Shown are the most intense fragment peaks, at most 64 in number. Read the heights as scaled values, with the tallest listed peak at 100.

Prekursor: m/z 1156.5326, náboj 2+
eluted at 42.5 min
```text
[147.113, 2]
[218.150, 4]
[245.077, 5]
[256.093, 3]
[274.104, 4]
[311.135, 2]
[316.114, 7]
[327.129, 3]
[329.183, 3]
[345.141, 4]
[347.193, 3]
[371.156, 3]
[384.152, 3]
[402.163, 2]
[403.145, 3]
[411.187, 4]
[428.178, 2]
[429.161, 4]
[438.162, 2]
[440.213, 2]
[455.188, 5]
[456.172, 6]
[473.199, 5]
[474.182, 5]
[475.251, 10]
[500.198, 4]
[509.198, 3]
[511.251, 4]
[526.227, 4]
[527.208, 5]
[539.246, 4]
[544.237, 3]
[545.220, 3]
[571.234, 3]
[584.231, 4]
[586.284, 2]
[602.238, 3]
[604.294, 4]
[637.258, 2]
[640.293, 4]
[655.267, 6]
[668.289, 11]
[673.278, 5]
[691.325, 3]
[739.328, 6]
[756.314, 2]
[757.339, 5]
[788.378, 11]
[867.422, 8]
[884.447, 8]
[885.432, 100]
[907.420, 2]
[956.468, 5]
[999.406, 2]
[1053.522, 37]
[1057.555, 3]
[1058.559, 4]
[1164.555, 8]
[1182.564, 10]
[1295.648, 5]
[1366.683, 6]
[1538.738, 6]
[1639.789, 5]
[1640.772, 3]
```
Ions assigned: 147.113: y1 | 218.150: y2 | 347.193: y3 | 475.251: y5 | 604.294: y6 | 691.325: y7 | 788.378: y8 | 885.432: y9 | 956.468: y10 | 1053.522: y11 | 1182.564: y12 | 1295.648: y13 | 1366.683: y14 | 1538.738: y16 | 1639.789: y17 | 274.104: b3 | 403.145: b4 | 474.182: b5 | 545.220: b6 | 602.238: b7 | 673.278: b8 | 329.183: y3-H2O | 586.284: y6-H2O | 867.422: y9-H2O | 1164.555: y12-H2O | 256.093: b3-H2O | 456.172: b5-H2O | 527.208: b6-H2O | 584.231: b7-H2O | 655.267: b8-H2O | 756.314: b9-H2O | 999.406: b12-H2O | 245.077: int DE | 316.114: int DEA | 345.141: int ATGD | 371.156: int PSQ(deam)G | 411.187: int PPSQ(deam) | 539.246: int PPSQ(deam)GA | 571.234: int PSQ(deam)GAE
Rank 1: GTDEAAGATGDAIEPAPPSQ(deam)GAEAK (0.99)
PTMs: deamidation on Q20
Formula: C95H150N26O41
Matched intensity: 77%
Bond coverage: 20 of 24
Source protein: MARCKS-related protein (MARCKSL1, P49006)
Measured neutral mass: 2311.051 Da

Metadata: In terms of species, the sample is from Homo sapiens. Recorded for this sample: clinical group: histologically normal; time: fetal; material: brain; extract: basic reversed-phase peptide fractionation; method: basic reversed-phase fractionation, LTQ Orbitrap Elite; fraction: 16. Fragmentation was carried out by HCD.